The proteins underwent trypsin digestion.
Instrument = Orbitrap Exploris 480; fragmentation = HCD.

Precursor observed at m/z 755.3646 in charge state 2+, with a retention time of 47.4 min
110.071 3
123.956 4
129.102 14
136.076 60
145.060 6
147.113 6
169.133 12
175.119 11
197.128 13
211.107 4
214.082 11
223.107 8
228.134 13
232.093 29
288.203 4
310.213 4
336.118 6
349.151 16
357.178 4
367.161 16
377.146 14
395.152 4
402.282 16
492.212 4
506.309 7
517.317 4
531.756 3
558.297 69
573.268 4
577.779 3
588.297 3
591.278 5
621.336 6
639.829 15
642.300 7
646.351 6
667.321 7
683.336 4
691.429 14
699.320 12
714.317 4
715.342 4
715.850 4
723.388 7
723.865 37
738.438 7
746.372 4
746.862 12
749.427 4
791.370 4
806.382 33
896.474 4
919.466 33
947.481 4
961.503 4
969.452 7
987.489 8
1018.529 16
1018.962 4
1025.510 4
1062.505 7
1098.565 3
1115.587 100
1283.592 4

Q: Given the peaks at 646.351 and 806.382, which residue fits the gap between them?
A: Peak-to-peak difference 160.031; matches cysteine (C) with carbamidomethylation, residue mass 160.031.

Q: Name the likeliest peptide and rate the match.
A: SGSYPVIC(+57.02)EDVRK - 0.90

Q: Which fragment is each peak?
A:
ion	m/z
y1-H2O	129.102
Y immonium	136.076
b2	145.060
y1	147.113
int PV-CO	169.133
int PV	197.128
b3-H2O	214.082
b3	232.093
int PVI	310.213
a4	367.161
b4-H2O	377.146
b4	395.152
y3	402.282
b5	492.212
y9++	558.297
b6-H2O	573.268
b6	591.278
y10++	639.829
y5	646.351
int PVIC(+57.02)ED	714.317
prec-H2O++	746.372
prec-NH3++	746.862
y6	806.382
y7	919.466
y8	1018.529
y9-NH3	1098.565
y9	1115.587

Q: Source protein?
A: Probable ATP-binding protein YbiT (yheS_3, A0A6N2VBF4, Bacteroides intestinalis), residues 323 to 335 (not unique: other genes encoding it, 7).

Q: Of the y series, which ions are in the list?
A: y1, y3, y5, y6, y7, y8, y9 and y10.